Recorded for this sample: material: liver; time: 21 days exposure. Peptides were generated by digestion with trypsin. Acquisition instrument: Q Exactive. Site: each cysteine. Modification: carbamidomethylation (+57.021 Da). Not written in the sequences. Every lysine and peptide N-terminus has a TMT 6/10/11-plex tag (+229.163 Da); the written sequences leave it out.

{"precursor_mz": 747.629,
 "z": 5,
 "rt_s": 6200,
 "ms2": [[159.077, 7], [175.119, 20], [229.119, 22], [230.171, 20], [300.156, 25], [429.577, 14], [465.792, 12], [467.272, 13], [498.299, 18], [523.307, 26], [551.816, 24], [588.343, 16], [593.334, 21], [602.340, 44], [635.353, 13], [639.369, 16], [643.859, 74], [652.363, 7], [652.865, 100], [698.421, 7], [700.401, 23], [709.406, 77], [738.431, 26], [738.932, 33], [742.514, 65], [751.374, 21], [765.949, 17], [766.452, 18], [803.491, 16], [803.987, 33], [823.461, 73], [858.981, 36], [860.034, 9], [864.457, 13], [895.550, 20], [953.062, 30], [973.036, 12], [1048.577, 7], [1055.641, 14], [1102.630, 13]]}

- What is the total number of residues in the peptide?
  Length: 29 residues.

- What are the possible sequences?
  KEGNASGTTLLDALDAILPPSRPTDKPLR
P(correct): 0.99

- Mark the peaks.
  - 652.865: b9 2+
- 709.406: b10 2+
- 643.859: b9-H2O 2+
- 823.461: b12 2+
- 742.514: y4
- 602.340: b8 2+
- 858.981: b13 2+
- 738.932: y11-NH3 2+ isotope
- 953.062: y15 2+
- 523.307: b6 2+
- 738.431: y11-NH3 2+
- 300.156: int LDA
- 551.816: b7 2+
- 700.401: b10-H2O 2+
- 229.119: int LD
- 593.334: b8-H2O 2+
- 895.550: y14 2+
- 230.171: intact tag
- 175.119: y1
- 498.299: y11 3+
- 766.452: b11 2+ isotope
- 765.949: b11 2+
- 803.491: y12 2+
- 1055.641: y7
- 1102.630: b7
- 973.036: b15 2+
- 860.034: y13 2+
- 159.077: int AS
- 698.421: y10 2+

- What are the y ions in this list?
  y1, y4, y7, y10, y11, y12, y13, y14 and y15.

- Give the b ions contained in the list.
  b6, b7, b8, b9, b10, b11, b12, b13 and b15.

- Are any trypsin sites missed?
  No cut occurred after K1, so the count is 1.

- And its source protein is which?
  Elongation factor 1-alpha (eef1a, Q92005), residues 219 to 247.